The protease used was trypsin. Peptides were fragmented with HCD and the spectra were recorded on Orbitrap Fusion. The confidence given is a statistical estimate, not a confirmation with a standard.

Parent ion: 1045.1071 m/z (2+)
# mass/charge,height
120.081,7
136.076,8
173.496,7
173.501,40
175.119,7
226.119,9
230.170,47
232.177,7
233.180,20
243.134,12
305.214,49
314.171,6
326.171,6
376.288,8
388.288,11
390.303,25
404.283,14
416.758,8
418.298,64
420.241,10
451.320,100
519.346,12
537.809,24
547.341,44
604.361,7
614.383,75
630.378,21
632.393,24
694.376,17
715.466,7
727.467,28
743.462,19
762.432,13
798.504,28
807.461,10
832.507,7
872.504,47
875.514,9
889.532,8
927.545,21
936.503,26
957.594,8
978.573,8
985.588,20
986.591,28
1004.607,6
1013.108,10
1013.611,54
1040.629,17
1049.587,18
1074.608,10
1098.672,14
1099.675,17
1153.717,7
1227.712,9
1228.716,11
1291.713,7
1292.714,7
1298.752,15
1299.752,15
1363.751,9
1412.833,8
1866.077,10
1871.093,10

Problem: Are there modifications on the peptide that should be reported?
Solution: Yes, this peptide has a TMTpro tag on the N-terminus, oxidation on M3 and a TMTpro tag on K12.

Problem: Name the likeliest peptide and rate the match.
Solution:
- (+304.21)-LEM(+15.99)LEIIEAIYK(+304.21) - 0.99

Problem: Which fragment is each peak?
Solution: 451.32 [y1], 614.38 [y2], 727.47 [y3], 798.50 [y4], 927.55 [y5], 1040.63 [y6], 1153.72 [y7], 418.30 [b1], 547.34 [b2], 694.38 [b3], 807.46 [b4], 936.50 [b5], 1049.59 [b6], 1291.71 [b8], 630.38 [b3-CH4SO], 743.46 [b4-CH4SO], 872.50 [b5-CH4SO], 985.59 [b6-CH4SO], 1098.67 [b7-CH4SO], 1227.71 [b8-CH4SO], 1298.75 [b9-CH4SO], 390.30 [a1], 519.35 [a2], 1013.11 [parent-CH4SO++], 243.13 [internal LE], 314.17 [internal IEA], 136.08 [Imm-Y], 305.21 [tag ion], 1099.68 [b7-CH4SO isotope], 1228.72 [b8-CH4SO isotope], 1292.71 [b8 isotope], 1299.75 [b9-CH4SO isotope]